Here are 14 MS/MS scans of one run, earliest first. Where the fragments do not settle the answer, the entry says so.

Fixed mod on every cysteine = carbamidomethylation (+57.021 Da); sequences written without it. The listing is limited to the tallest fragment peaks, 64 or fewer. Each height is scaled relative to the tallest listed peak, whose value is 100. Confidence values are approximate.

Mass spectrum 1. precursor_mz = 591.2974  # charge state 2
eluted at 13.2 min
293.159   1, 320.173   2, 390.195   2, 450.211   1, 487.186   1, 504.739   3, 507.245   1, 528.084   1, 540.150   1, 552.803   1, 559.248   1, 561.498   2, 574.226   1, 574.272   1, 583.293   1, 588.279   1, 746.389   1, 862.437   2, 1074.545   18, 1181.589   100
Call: YRTTEQVER
Confidence: 0.90
Mods: none; Molecular formula: C49H80N16O18; Calculated monoisotopic mass: 1180.5836 Da; Organism: Caulobacter vibrioides; Precursor neutral mass: 1180.580 Da
Peak assignments: 320.173 (b2), 390.195 (b6^2+), 862.437 (y7), 1181.589 (parent)

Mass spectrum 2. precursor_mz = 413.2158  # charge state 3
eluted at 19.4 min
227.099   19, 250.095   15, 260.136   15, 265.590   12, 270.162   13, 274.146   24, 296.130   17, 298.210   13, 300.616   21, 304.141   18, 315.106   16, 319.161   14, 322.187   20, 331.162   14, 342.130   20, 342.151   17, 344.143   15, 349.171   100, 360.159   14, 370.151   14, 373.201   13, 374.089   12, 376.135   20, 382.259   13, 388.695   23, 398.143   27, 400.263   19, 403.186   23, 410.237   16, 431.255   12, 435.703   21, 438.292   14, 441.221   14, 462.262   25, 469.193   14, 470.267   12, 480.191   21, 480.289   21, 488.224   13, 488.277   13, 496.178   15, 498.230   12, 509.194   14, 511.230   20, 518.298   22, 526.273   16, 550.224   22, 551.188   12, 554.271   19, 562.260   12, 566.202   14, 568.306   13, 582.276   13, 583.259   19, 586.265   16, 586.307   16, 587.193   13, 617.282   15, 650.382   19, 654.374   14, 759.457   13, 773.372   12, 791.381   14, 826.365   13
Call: M[+15.9949]GHHALILSDK
Confidence: 0.95
Mods: oxidation on M1; Molecular formula: C53H88N16O16S; Calculated monoisotopic mass: 1236.6285 Da; Organism: Caulobacter vibrioides; Precursor neutral mass: 1236.626 Da
Peak assignments: 331.162 (y3-H2O), 342.130 (b3), 349.171 (y3), 388.695 (b7^2+), 462.262 (y4), 550.224 (b5), 759.457 (y7)

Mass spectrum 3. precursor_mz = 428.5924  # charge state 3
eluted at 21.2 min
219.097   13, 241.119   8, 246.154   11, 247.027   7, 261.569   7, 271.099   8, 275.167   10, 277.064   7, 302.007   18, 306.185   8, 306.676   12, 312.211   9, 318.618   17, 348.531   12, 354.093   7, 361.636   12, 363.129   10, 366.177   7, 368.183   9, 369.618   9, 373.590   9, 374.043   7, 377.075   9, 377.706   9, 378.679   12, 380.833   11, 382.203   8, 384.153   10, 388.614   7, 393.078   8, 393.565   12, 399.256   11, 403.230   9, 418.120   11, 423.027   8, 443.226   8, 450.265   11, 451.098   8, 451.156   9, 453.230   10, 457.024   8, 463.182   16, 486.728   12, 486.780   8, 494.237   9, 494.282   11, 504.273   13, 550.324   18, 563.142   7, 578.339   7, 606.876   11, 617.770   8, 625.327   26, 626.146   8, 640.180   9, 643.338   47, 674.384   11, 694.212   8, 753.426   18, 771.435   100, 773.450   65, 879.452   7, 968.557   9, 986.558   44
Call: ALLSKPERLEK
Confidence: 0.99
Mods: none; Molecular formula: C57H102N16O17; Calculated monoisotopic mass: 1282.7609 Da; Organism: Caulobacter vibrioides; Precursor neutral mass: 1282.755 Da
Peak assignments: 377.706 (y6-NH3^2+), 450.265 (y7^2+), 550.324 (y9^2+), 606.876 (y10^2+), 625.327 (int. PERLE), 674.384 (y5), 753.426 (y6-H2O), 771.435 (y6), 968.557 (y8-H2O), 986.558 (y8)

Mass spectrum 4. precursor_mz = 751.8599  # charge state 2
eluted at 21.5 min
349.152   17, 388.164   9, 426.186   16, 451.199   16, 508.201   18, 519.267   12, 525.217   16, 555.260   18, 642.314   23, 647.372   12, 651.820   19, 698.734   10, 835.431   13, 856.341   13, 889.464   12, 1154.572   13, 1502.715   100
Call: SNFTGYADKAATEK
Confidence: 0.60
Precursor neutral mass: 1501.705 Da
Peak assignments: 349.152 (b3), 519.267 (y5), 555.260 (b11-NH3^2+), 642.314 (y12-H2O^2+), 647.372 (y6), 856.341 (b8), 1154.572 (y11), 1502.715 (parent)

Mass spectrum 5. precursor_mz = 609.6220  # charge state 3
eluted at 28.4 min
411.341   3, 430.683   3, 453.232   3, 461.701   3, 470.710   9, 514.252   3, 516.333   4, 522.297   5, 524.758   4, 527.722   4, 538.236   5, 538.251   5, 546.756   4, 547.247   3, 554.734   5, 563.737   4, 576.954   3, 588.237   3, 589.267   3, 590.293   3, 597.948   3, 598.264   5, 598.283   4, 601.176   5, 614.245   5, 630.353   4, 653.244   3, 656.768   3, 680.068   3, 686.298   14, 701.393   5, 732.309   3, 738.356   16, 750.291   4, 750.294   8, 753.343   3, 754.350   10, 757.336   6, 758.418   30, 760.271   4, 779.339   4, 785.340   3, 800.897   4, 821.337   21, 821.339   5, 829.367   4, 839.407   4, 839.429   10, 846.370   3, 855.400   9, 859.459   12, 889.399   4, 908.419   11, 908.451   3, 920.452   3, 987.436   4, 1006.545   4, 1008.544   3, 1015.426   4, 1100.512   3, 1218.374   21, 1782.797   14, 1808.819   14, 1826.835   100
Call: HM[+15.9949]GHVGDAFTGADLVQR
Confidence: 0.90
Mods: oxidation on M2; Molecular formula: C77H119N25O25S; Calculated monoisotopic mass: 1825.8530 Da; Organism: Caulobacter vibrioides; Precursor neutral mass: 1825.844 Da
Peak assignments: 514.252 (b5-CH4SO), 554.734 (b11-H2O^2+), 563.737 (b11^2+), 630.353 (y5), 656.768 (b13^2+), 686.298 (b7-CH4SO), 701.393 (y6), 750.294 (b7), 757.336 (b8-CH4SO), 758.418 (y7), 821.337 (b8), 859.459 (y8)
Probable co-eluting peptide: TTCTGVEM[+15.9949]FR, charge 2, m/z 609.27; its peaks: 598.264 (y4), 754.350 (y6), 855.400 (y7), 1015.426 (y8)

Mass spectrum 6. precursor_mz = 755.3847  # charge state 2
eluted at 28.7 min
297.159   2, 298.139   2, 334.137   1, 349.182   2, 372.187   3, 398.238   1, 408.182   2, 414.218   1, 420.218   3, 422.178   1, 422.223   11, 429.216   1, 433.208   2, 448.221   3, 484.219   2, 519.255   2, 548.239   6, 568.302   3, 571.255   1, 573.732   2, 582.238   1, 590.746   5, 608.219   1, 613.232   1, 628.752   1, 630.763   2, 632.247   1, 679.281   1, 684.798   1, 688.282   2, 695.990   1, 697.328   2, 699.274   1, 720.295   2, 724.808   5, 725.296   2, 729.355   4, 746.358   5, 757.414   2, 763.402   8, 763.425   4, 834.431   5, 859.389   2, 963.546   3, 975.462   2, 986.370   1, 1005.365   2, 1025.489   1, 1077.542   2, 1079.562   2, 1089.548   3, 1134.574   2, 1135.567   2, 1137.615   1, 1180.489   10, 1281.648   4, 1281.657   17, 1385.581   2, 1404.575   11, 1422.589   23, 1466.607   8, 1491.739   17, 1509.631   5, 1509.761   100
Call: EVFGDKAPMISSTK
Confidence: 0.90
Mods: none; Molecular formula: C66H108N16O22S; Calculated monoisotopic mass: 1508.7545 Da; Organism: Caulobacter vibrioides; Precursor neutral mass: 1508.755 Da
Peak assignments: 422.223 (y4), 433.208 (b4), 548.239 (b5), 729.355 (b7-H2O), 763.402 (y7), 834.431 (y8), 975.462 (b9), 1077.542 (y10), 1134.574 (y11), 1135.567 (y11 iso1), 1281.648 (y12), 1509.761 (parent)

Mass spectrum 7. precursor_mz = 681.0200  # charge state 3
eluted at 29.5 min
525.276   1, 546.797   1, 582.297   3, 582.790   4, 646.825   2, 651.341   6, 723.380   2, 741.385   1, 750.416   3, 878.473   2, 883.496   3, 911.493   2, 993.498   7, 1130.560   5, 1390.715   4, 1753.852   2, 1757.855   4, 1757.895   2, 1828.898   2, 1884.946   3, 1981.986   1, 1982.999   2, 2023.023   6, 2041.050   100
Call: RPLADSTAVHDQVYEAIR
Confidence: 0.90
Mods: none; Molecular formula: C88H141N27O29; Calculated monoisotopic mass: 2040.0389 Da; Organism: Caulobacter vibrioides; Precursor neutral mass: 2040.038 Da
Peak assignments: 582.297 (b11^2+), 651.341 (y5), 723.380 (b7-H2O), 741.385 (b7), 750.416 (y6), 878.473 (y7), 883.496 (a9), 911.493 (b9), 993.498 (y8), 1130.560 (y9), 1390.715 (b13), 1753.852 (b16), 1884.946 (y17), 2041.050 (parent)

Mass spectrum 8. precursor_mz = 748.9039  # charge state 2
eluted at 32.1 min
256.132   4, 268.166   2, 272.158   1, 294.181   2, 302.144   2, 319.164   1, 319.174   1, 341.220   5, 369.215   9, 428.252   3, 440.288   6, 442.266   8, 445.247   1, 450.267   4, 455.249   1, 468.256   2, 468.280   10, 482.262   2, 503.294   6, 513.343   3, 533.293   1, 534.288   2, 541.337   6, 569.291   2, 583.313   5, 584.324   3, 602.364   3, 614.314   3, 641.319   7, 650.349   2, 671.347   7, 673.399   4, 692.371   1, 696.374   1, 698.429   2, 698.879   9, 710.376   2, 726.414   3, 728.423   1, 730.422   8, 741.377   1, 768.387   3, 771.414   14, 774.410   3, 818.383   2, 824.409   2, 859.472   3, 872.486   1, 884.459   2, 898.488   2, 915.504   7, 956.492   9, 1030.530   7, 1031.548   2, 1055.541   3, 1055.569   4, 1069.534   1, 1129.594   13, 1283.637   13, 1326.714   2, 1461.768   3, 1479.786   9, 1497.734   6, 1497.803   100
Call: GLTGLVGQPASAAAGAR
Confidence: 0.90
Mods: none; Molecular formula: C63H109N21O21; Calculated monoisotopic mass: 1495.8107 Da; Organism: Caulobacter vibrioides; Precursor neutral mass: 1495.793 Da
Peak assignments: 272.158 (b3), 442.266 (b5), 445.247 (y5), 513.343 (a6), 541.337 (b6), 726.414 (b8), 771.414 (y9), 956.492 (y11), 1055.569 (y12), 1326.714 (y15)
Probable co-eluting peptide: TPGLVDGQGAVLASGR, charge 2, m/z 749.41; its peaks: 319.174 (y3), 369.215 (b4), 468.280 (b5), 503.294 (y5), 583.313 (b6), 602.364 (y6), 673.399 (y7), 730.422 (y8), 768.387 (b8), 915.504 (y10), 1030.530 (y11), 1129.594 (y12)

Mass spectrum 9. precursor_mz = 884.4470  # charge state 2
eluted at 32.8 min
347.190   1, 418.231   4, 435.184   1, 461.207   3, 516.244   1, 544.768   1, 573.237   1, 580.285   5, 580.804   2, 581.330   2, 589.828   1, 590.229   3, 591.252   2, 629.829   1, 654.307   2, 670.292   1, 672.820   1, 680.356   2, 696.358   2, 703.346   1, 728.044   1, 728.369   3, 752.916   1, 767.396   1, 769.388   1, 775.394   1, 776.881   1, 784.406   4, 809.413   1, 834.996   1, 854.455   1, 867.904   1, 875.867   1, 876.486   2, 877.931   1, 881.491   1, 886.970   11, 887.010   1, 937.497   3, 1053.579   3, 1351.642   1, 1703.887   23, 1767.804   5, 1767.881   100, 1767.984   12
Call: AEIM[+15.9949]EQIKEVYAEAK
Confidence: 0.90
Mods: oxidation on M4; Molecular formula: C77H126N18O27S; Calculated monoisotopic mass: 1766.8761 Da; Organism: Caulobacter vibrioides; Precursor neutral mass: 1766.879 Da
Peak assignments: 347.190 (y3), 418.231 (y4), 461.207 (b4), 544.768 (b9^2+), 589.828 (y10^2+), 654.307 (b6-CH4SO), 680.356 (y6), 767.396 (b7-CH4SO), 775.394 (y13-H2O^2+), 784.406 (y13^2+), 809.413 (y7), 937.497 (y8), 1767.881 (parent)

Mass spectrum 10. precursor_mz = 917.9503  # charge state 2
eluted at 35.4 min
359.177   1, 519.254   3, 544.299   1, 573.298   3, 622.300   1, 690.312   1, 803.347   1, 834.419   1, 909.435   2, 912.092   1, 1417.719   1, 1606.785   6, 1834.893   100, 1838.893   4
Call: LDQAFDEIIRDQSER
Confidence: 0.60
Precursor neutral mass: 1833.886 Da
Peak assignments: 519.254 (y4), 573.298 (y9^2+), 622.300 (y10-NH3^2+), 690.312 (b6), 909.435 (parent-NH3^2+), 1606.785 (y13), 1834.893 (parent)

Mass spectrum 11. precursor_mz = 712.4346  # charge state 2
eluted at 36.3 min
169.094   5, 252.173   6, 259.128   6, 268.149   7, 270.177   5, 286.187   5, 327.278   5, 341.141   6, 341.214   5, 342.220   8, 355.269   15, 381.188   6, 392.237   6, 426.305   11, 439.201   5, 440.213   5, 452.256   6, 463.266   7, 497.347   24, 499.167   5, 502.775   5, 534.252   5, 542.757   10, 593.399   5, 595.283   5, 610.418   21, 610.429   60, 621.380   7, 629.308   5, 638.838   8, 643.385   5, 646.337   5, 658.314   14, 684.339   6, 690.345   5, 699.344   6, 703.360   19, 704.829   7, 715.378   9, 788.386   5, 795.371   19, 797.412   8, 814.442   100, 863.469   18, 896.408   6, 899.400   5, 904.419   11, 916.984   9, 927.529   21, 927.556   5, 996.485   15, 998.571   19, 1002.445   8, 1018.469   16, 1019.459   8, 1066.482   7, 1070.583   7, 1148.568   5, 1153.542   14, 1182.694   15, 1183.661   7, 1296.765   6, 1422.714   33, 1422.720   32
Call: KLIAALPAGISVDR
Confidence: 0.90
Mods: none; Molecular formula: C64H114N18O18; Calculated monoisotopic mass: 1422.8558 Da; Organism: Caulobacter vibrioides; Precursor neutral mass: 1422.855 Da
Peak assignments: 327.278 (a3), 355.269 (b3), 426.305 (b4), 497.347 (b5), 593.399 (b6-NH3), 610.429 (b6), 797.412 (y8-NH3), 814.442 (y8), 927.529 (y9), 998.571 (y10), 1182.694 (y12)

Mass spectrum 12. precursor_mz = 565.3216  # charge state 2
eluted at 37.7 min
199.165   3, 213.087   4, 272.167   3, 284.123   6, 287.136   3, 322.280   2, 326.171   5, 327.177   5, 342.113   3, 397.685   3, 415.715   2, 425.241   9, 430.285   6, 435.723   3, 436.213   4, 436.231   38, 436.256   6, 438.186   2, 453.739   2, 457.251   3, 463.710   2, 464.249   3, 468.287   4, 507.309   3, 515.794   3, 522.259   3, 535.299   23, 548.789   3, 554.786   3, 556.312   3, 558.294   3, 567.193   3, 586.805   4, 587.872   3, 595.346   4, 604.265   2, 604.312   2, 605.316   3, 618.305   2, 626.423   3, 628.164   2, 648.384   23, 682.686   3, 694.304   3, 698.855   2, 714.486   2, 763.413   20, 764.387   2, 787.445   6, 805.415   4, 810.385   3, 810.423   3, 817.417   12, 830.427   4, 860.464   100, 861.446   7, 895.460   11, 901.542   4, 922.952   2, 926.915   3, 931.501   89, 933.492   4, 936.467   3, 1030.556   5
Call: VVAPDLVGFGR
Confidence: 0.99
Mods: none; Molecular formula: C52H84N14O14; Calculated monoisotopic mass: 1128.6291 Da; Organism: Caulobacter vibrioides; Precursor neutral mass: 1128.629 Da
Peak assignments: 213.087 (int. PD), 284.123 (int. APD), 326.171 (int. PDL), 425.241 (int. PDLV), 436.231 (y4), 457.251 (y9-H2O^2+), 464.249 (b5-H2O), 515.794 (y10^2+), 535.299 (y5), 556.312 (parent-H2O^2+), 595.346 (b6), 648.384 (y6), 763.413 (y7), 860.464 (y8), 931.501 (y9)

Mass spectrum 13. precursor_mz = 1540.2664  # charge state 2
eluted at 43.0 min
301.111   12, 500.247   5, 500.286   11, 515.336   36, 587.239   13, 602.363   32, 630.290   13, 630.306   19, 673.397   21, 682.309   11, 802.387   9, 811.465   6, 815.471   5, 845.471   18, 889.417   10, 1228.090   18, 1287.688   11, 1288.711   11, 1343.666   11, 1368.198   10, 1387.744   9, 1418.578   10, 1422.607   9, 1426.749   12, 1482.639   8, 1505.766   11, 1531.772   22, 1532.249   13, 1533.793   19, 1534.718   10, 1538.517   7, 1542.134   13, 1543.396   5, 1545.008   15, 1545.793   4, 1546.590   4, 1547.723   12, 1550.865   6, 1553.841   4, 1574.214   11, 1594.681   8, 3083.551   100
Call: NDGQITATSYEANATGVVLNSGATAASILNR
Confidence: 0.60
Precursor neutral mass: 3078.518 Da
Peak assignments: 301.111 (int. DGQ), 515.336 (y4), 602.363 (y5), 673.397 (y6), 682.309 (b7-H2O), 845.471 (y8), 1287.688 (y13), 1531.772 (parent-NH3^2+), 1594.681 (b16)

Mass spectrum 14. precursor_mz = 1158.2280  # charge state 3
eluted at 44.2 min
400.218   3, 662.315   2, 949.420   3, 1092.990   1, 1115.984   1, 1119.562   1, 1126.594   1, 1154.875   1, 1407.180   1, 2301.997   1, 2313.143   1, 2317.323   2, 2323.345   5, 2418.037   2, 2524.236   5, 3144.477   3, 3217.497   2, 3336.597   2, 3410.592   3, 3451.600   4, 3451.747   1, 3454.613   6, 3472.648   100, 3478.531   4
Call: SGLAAFDADTPSPGDEDRLDEAADPVAFTLGVPR
Confidence: 0.60
Precursor neutral mass: 3471.662 Da
Peak assignments: 400.218 (b5), 662.315 (b7), 949.420 (b10), 1115.984 (b22^2+), 2301.997 (b23), 2524.236 (y24), 3144.477 (y30), 3472.648 (parent)

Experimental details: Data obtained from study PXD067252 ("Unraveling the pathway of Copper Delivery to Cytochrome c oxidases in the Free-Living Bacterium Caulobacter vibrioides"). The sample originates from Caulobacter vibrioides NA1000. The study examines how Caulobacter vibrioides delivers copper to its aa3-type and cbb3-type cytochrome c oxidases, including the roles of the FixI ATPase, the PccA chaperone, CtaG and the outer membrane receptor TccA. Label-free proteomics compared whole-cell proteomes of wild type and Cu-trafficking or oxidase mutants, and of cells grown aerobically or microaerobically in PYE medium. Conditions of this sample: strain: NA1000; material: whole cells. Peptides were generated by digestion with trypsin. Data acquired on timsTOF Pro.